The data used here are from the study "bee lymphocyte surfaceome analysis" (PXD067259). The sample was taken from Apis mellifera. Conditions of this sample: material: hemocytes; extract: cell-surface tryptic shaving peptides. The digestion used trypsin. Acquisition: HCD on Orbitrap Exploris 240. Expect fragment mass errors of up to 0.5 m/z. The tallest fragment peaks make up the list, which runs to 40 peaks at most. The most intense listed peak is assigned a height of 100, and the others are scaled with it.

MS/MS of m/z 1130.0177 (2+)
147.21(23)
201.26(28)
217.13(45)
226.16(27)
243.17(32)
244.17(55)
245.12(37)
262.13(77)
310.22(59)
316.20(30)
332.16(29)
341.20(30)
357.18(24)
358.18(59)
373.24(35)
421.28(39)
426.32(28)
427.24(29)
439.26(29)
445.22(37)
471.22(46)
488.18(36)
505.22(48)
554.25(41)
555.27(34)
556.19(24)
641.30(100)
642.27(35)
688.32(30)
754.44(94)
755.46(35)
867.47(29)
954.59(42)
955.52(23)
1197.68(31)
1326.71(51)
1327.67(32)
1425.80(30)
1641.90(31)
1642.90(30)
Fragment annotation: 147.21 -> y(1), 310.22 -> y(2), 439.26 -> y(3), 554.25 -> y(4), 641.30 -> y(5), 754.44 -> y(6), 867.47 -> y(7), 954.59 -> y(8), 1197.68 -> y(10), 1326.71 -> y(11), 1425.80 -> y(12), 1641.90 -> y(14), 262.13 -> b(2), 505.22 -> b(4), 421.28 -> y(3)-H2O, 244.17 -> b(2)-H2O, 373.24 -> b(3)-NH3, 488.18 -> b(4)-NH3, 688.32 -> b(6)-NH3, 642.27 -> y(5) isotope, 755.46 -> y(6) isotope, 955.52 -> y(8) isotope, 1327.67 -> y(11) isotope, 1642.90 -> y(14) isotope
Plausible peptides:
  FNQDLSEVENESILSDEYK 99%
Modifications: none
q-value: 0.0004
From protein: cysteine desulfurase (410039, A0A7M7R4D9)
Organism: Apis mellifera
Termini: one end was not made by the enzyme
Order taken from the database: F1-N2, Q3-D4, S6-E7, N10-E11